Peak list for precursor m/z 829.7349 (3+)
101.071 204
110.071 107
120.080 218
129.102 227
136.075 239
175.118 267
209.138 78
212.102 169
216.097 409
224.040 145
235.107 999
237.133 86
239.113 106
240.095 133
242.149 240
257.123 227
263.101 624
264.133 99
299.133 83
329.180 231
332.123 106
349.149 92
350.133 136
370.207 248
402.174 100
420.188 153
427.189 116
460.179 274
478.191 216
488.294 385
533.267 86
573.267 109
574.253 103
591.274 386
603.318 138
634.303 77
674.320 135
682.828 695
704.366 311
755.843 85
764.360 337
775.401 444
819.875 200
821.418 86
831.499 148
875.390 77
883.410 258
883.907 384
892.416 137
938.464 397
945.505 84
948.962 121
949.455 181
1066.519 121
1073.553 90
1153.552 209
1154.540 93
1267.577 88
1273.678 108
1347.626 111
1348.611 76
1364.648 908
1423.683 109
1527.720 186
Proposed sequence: DFSQLIQQYPNSQYATDANKR (99%)
Modifications: none
Precursor error: +0.1 ppm
Intensity explained: 82%
Precursor neutral mass: 2486.183 Da
Residues the ladder does not order: D1-F2, A15-T16, A18-K20
Interpreted peaks: 175.118 [y1], 488.294 [y4], 603.318 [y5], 775.401 [y7], 938.464 [y8], 1066.519 [y9], 1153.552 [y10], 634.303 [y11^2], 1364.648 [y12], 682.828 [y12^2], 1527.720 [y13], 764.360 [y13^2], 892.416 [y15^2], 948.962 [y16^2], 263.101 [b2], 350.133 [b3], 478.191 [b4], 591.274 [b5], 1347.626 [y12-NH3], 674.320 [y12-NH3^2], 755.843 [y13-NH3^2], 819.875 [y14-NH3^2], 883.410 [y15-H2O^2], 883.907 [y15-NH3^2], 332.123 [b3-H2O], 460.179 [b4-H2O], 573.267 [b5-H2O], 574.253 [b5-NH3], 235.107 [a2], 212.102 [int PN], 216.097 [int SQ], 242.149 [int QL], 257.123 [int QQ], 299.133 [int PNS], 329.180 [int SQL], 370.207 [int IQQ], 420.188 [int QQY], 427.189 [int PNSQ], 533.267 [int IQQY], 101.071 [Q immonium], 120.080 [F immonium], 136.075 [Y immonium], 949.455 [y16^2 13C]

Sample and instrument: Digestion protease: trypsin. The data come from Q Exactive HF.